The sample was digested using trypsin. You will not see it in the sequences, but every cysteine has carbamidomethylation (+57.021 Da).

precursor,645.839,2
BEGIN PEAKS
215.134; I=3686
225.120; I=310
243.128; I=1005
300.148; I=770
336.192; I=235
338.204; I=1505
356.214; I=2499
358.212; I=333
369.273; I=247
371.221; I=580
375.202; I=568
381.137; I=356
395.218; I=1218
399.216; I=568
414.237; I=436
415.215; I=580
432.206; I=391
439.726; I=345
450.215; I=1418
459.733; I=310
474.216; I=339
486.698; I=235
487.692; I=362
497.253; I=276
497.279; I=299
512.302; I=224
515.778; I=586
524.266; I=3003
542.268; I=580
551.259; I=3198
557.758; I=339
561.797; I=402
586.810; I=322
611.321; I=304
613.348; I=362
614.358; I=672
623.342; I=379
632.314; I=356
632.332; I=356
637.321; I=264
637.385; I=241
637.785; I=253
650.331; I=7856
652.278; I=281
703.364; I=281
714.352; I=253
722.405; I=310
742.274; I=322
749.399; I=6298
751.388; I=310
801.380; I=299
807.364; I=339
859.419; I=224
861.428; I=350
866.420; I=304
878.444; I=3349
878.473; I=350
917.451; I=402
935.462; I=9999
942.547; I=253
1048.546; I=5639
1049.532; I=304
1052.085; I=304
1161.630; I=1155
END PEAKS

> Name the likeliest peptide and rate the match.
1) ELLGEVVTDSTK	secure, 99%

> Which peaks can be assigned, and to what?
450.215 y4, 551.259 y5, 650.331 y6, 749.399 y7, 375.202 y7++, 878.444 y8, 439.726 y8++, 935.462 y9, 1048.546 y10, 1161.630 y11, 243.128 b2, 356.214 b3, 432.206 y4-H2O, 632.332 y6-H2O, 861.428 y8-NH3, 917.451 y9-H2O, 515.778 y10-H2O++, 225.120 b2-H2O, 338.204 b3-H2O, 395.218 b4-H2O, 524.266 b5-H2O, 623.342 b6-H2O, 722.405 b7-H2O, 215.134 a2, 637.321 precursor-NH3++, 415.215 internal-VVTD

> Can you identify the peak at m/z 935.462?
That peak, m/z 935.462, is y9: the last 9 residues (GEVVTDSTK), charge 1+.

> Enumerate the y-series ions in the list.
y4, y5, y6, y7, y8, y9, y10 and y11.

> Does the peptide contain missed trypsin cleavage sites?
None present.